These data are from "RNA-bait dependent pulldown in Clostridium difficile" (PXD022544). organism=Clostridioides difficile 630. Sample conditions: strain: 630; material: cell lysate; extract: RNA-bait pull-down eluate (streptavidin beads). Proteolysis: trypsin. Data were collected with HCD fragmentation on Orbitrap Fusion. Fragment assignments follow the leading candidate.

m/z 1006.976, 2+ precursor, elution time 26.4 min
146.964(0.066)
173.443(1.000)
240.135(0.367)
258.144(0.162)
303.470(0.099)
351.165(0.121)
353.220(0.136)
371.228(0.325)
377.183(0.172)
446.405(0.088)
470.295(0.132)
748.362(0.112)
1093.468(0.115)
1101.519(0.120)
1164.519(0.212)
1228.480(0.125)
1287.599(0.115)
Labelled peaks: [(258.14, "b2 +EK"), (371.23, "b3 +L"), (470.30, "b4 +V"), (377.18, "y3-CH4SO"), (1093.47, "y9-CH4SO"), (240.14, "b2-H2O"), (353.22, "b3-H2O")]
Proposed sequence: EKLVESVAETDEELM[Oxidation]M[Oxidation]K
Assignment confidence: low, 60%
Lower-ranked matches: nothing close
Measured neutral mass: 2011.937 Da